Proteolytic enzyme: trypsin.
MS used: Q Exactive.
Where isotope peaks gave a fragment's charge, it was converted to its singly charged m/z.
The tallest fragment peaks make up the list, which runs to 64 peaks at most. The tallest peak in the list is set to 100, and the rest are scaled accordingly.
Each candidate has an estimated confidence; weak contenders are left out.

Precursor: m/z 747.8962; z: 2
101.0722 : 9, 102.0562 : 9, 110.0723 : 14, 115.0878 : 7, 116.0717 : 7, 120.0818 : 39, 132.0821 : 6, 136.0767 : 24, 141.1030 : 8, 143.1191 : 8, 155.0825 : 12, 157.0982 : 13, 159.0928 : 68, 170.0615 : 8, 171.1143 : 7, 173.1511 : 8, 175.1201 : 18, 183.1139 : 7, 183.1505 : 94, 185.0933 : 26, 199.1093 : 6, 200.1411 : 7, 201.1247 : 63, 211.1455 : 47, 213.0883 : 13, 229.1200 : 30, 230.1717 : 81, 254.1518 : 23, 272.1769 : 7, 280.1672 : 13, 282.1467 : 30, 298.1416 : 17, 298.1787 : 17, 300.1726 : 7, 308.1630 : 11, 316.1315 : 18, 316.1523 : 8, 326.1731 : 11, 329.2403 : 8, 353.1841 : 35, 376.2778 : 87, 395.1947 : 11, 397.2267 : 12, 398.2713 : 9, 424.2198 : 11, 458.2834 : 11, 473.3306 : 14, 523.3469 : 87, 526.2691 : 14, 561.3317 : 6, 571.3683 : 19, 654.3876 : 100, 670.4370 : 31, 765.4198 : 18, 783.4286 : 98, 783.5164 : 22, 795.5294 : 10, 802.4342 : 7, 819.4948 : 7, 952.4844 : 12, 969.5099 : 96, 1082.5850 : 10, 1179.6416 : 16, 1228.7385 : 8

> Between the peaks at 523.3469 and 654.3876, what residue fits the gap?
The peaks are 131.0407 apart, matching methionine (M) with residue mass 131.0405.

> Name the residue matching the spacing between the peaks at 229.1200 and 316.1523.
Taking the difference yields 87.0323, in agreement with serine (S), residue mass 87.0320.

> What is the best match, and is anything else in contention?
DLSPLWEMFK[TMT6plex]
Confidence: very high
Could also be: none found

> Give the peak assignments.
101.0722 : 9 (none), 102.0562 : 9 (immonium E), 110.0723 : 14 (none), 115.0878 : 7 (none), 116.0717 : 7 (none), 120.0818 : 39 (immonium F), 132.0821 : 6 (none), 136.0767 : 24 (none), 141.1030 : 8 (none), 143.1191 : 8 (none), 155.0825 : 12 (none), 157.0982 : 13 (internal SP-CO), 159.0928 : 68 (immonium W), 170.0615 : 8 (none), 171.1143 : 7 (none), 173.1511 : 8 (none), 175.1201 : 18 (none), 183.1139 : 7 (none), 183.1505 : 94 (internal PL-CO), 185.0933 : 26 (internal SP), 199.1093 : 6 (none), 200.1411 : 7 (none), 201.1247 : 63 (a2), 211.1455 : 47 (internal PL), 213.0883 : 13 (none), 229.1200 : 30 (b2), 230.1717 : 81 (cleaved tag), 254.1518 : 23 (none), 272.1769 : 7 (internal LW-CO), 280.1672 : 13 (internal LSP-H2O), 282.1467 : 30 (none), 298.1416 : 17 (b3-H2O), 298.1787 : 17 (internal LSP), 300.1726 : 7 (internal LW), 308.1630 : 11 (none), 316.1315 : 18 (internal WE), 316.1523 : 8 (b3), 326.1731 : 11 (none), 329.2403 : 8 (none), 353.1841 : 35 (none), 376.2778 : 87 (y1), 395.1947 : 11 (b4-H2O), 397.2267 : 12 (internal PLW), 398.2713 : 9 (none), 424.2198 : 11 (none), 458.2834 : 11 (none), 473.3306 : 14 (none), 523.3469 : 87 (y2), 526.2691 : 14 (internal PLWE), 561.3317 : 6 (none), 571.3683 : 19 (none), 654.3876 : 100 (y3), 670.4370 : 31 (none), 765.4198 : 18 (y4-H2O), 783.4286 : 98 (y4), 783.5164 : 22 (none), 795.5294 : 10 (none), 802.4342 : 7 (none), 819.4948 : 7 (none), 952.4844 : 12 (y5-NH3), 969.5099 : 96 (y5), 1082.5850 : 10 (y6), 1179.6416 : 16 (y7), 1228.7385 : 8 (none)

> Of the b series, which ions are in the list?
b2 and b3.

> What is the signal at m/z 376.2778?
It is y1 at m/z 376.2778: the last residue (K), charge 1+.

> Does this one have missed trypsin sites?
None present.